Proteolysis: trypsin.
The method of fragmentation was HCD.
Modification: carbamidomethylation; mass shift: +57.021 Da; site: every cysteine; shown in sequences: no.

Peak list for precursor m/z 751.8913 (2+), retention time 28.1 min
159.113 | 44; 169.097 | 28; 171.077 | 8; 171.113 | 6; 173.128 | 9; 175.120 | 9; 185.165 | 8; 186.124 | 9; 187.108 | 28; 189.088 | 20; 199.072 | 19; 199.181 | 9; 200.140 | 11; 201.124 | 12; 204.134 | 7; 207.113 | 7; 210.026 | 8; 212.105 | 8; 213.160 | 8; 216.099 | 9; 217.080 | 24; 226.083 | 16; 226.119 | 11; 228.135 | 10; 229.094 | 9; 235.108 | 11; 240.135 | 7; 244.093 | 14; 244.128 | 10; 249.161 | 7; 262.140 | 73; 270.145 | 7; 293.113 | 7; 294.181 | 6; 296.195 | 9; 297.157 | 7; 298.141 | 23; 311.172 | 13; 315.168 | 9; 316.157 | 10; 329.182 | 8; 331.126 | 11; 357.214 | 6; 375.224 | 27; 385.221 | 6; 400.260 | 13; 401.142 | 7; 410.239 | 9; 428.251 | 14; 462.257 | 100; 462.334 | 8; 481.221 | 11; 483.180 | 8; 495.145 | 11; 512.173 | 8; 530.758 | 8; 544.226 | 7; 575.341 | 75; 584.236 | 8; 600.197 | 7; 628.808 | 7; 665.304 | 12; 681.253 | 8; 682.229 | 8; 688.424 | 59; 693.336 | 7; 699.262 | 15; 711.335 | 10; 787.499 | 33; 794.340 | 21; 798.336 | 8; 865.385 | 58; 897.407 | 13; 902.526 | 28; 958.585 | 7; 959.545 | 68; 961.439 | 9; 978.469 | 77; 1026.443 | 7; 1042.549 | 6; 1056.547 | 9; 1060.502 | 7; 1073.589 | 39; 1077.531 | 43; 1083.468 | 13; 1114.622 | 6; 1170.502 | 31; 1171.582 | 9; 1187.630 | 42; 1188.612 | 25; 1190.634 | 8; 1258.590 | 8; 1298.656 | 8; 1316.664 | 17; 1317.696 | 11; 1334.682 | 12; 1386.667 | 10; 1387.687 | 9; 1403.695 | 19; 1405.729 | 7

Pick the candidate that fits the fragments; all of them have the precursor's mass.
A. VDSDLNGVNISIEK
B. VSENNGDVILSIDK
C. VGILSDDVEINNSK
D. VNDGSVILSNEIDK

B (VSENNGDVILSIDK).

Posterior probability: 99%
Fragment matches: y4 462.257, y5 575.341, y2 262.140, y9 959.545, y6 688.424, a2 159.113, y11 1187.630, y10 1073.589, y7 787.499, y8 902.526, b2-H2O 169.097, b2 187.108, y3 375.224, internal-SE 217.080, b3-H2O 298.141, internal-SE-CO 189.088, internal-SE-H2O 199.072, y13 1403.695, y12 1316.664, internal-EN-H2O 226.083, b7-NH3 699.262, internal-EN 244.093, internal-LS 201.124, internal-SEN 331.126, y13-NH3 1386.667, y2-H2O 244.128, internal-NN 229.094, internal-EN-CO 216.099, y10-NH3 1056.547, internal-LS-CO 173.128, b8-NH3 798.336, b6-NH3 584.236, y12-H2O 1298.656, internal-VI 213.160, internal-VI-CO 185.165, internal-NNGD 401.142, y3-H2O 357.214